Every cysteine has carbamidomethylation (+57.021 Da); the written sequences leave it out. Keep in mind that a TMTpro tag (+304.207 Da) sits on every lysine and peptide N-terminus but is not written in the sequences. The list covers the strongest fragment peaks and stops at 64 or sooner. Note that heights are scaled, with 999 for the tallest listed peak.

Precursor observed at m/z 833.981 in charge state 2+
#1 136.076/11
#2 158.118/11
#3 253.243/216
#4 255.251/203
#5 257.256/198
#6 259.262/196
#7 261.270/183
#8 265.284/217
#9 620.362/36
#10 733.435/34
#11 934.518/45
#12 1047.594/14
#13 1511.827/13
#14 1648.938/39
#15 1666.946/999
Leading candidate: LSDLPEEAGK - 0.60
Observed mass: 1665.947 Da
What each peak is:
#1 136.076/11 unknown
#2 158.118/11 unknown
#3 253.243/216 unknown
#4 255.251/203 unknown
#5 257.256/198 unknown
#6 259.262/196 unknown
#7 261.270/183 unknown
#8 265.284/217 unknown
#9 620.362/36 b3
#10 733.435/34 b4
#11 934.518/45 y6
#12 1047.594/14 y7
#13 1511.827/13 unknown
#14 1648.938/39 unknown
#15 1666.946/999 parent

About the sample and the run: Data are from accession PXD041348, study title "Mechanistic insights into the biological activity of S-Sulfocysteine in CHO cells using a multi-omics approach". organism=Cricetulus griseus. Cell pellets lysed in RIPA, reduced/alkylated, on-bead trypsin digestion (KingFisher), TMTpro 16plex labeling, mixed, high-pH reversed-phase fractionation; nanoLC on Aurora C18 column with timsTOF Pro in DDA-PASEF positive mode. The sample: run type: fraction series; strain: CHO-K1 GS; material: cells; extract: tryptic peptides, high pH reversed-phase fraction; fraction: fraction 2. The peptides come from proteins digested with trypsin. Acquisition was done on timsTOF Pro.